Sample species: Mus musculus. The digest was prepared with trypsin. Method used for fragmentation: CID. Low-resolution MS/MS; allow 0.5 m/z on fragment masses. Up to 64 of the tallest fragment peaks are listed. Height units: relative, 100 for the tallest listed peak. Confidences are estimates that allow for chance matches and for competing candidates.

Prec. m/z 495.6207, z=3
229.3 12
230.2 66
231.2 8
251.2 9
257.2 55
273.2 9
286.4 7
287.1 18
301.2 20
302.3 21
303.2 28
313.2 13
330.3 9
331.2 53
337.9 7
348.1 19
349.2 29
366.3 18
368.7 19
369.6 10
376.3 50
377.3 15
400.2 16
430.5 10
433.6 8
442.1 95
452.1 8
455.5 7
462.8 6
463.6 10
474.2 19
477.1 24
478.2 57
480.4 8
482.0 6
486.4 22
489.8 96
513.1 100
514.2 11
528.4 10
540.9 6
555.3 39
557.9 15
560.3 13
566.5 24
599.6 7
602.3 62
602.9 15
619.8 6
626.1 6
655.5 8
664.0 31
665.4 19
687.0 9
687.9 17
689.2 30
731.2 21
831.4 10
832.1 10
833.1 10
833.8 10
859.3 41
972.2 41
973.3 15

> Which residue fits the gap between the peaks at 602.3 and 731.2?
Observed difference: 128.9. Matching residue: glutamate (E). Residue mass: 129.0.

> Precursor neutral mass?
1483.840 Da, where the mass equals 3 times (m/z − 1.00728).

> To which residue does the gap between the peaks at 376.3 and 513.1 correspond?
Delta = 136.8; match: histidine (H) (residue mass 137.1).

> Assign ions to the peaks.
- 376.3: y1 +K(+229.16)
- 513.1: y2 +H
- 257.2: y2++
- 626.1: y3 +I
- 442.1: y5++ +EQ
- 599.6: y8++ +LSD
- 287.1: b1 +(+229.16)-G
- 602.3: b4 +LSD
- 731.2: b5 +E
- 366.3: b5++
- 859.3: b6 +Q
- 972.2: b7 +I
- 555.3: b8++ +H
- 400.2: b2 or y8+++
- 489.8: p-H2O+++
- 377.3: y1 isotope
- 514.2: y2 isotope
- 973.3: b7 isotope

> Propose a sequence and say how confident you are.
(+229.16)-GLSDEQIHK(+229.16) (99%)

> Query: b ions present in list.
b1, b4, b5, b6, b7 and b8.

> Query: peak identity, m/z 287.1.
The peak at m/z 287.1 is the ion b1, which here means the first residue (G), charge 1+.